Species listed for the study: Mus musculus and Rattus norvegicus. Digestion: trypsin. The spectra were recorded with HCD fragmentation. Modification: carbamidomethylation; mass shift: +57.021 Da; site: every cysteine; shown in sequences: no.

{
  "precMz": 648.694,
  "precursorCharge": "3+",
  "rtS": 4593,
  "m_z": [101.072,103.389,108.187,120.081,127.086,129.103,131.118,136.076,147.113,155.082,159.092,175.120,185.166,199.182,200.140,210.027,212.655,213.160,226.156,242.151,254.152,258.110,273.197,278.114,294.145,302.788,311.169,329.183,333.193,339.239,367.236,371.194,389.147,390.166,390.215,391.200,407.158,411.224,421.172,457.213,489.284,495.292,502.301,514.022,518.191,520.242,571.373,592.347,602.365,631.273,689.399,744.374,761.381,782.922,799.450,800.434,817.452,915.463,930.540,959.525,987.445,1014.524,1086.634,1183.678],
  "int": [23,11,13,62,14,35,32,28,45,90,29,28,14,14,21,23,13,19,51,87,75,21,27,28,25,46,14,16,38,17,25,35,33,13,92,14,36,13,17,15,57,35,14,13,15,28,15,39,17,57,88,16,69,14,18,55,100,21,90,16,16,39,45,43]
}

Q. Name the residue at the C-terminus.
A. That is lysine (K).

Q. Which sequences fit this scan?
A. LQEYNIPGVIQSLVGWK
Assignment confidence: secure, 99%
Close rivals: n/a

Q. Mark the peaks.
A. y7 at 817.452; y3 at 390.215; y8 at 930.540; PG internal at 155.082; y6 at 689.399; b2 at 242.151; PGV internal at 254.152; b6 at 761.381; b5-NH3 at 631.273; y4 at 489.284; y7-NH3 at 800.434; y1 at 147.113; y10 at 1086.634; y11 at 1183.678; y11(2+) at 592.347; b9 at 1014.524; y2 at 333.193; EYN internal at 407.158; PGVIQ internal at 495.292; y1-H2O at 129.103; b3 at 371.194; EYN-H2O internal at 389.147; Imm-W at 159.092; EYNI internal at 520.242; Imm-Y at 136.076; YN internal at 278.114; IPGV internal at 367.236; Imm-Q at 101.072; b8 at 915.463; QE internal at 258.110; VI internal at 213.160; y7-H2O at 799.450; QEY internal at 421.172; y5 at 602.365; IQS internal at 329.183; VI-CO internal at 185.166; IQS-H2O internal at 311.169; PG-CO internal at 127.086; YNI internal at 391.200

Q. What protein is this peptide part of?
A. Phosphatidate cytidylyltransferase 2 (Cds2, Q91XU8, Rattus norvegicus), residues 311 to 327.

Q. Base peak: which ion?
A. mz=817.452; ion=y7; description=the last 7 residues (QSLVGWK), charge 1+